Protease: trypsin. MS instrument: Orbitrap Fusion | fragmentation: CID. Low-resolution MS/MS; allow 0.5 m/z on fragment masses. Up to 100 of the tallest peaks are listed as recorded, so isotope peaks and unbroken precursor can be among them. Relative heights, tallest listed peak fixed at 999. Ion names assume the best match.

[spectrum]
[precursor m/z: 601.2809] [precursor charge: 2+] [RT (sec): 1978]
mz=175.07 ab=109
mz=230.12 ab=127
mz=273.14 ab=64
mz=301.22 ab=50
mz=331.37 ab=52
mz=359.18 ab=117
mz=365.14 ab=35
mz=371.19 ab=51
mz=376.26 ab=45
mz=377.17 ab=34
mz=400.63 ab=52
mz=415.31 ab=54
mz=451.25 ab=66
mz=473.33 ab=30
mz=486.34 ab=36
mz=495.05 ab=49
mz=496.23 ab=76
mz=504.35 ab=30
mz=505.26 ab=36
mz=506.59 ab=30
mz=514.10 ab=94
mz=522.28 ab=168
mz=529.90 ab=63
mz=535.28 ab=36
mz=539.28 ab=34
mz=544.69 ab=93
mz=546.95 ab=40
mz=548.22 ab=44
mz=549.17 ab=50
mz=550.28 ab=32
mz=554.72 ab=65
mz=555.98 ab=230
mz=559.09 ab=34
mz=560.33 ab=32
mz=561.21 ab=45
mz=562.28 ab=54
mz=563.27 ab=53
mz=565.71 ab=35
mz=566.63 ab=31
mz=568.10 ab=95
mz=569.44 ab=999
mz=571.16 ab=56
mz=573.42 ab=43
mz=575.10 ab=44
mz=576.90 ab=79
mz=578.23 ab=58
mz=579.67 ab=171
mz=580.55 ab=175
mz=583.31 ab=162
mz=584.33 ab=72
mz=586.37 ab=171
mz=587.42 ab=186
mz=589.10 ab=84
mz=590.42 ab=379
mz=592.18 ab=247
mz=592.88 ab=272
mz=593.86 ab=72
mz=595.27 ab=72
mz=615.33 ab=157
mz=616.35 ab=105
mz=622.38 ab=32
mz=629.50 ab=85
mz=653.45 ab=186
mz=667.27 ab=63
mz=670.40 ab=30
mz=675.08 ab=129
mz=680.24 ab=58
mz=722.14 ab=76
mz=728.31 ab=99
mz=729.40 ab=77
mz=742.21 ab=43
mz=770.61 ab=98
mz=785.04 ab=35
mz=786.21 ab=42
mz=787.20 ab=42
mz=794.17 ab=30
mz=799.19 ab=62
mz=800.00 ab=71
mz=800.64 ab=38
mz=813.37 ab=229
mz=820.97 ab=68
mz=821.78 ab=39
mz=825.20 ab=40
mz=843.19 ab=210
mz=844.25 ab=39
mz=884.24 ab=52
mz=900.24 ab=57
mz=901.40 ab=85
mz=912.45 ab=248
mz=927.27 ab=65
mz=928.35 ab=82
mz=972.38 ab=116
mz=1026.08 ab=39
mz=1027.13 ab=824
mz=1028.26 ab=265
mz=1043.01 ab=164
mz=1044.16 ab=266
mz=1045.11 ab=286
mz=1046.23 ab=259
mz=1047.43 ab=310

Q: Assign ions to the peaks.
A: 1027.13 (b6), 1028.26 (b6 M+1), 912.45 (b5), 592.18 (parent-18(2+)), 813.37 (b4), 843.19 (y6), 653.45 (b3), 522.28 (b2), 359.18 (b1), 175.07 (y1), 273.14 (y2-17), 680.24 (y5), 371.19 (y3-18), 549.17 (y4), 844.25 (y6 M+1), 504.35 (b2-18)

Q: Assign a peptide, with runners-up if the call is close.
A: (tmt)-EYMC(cam)VDR
Confidence: confident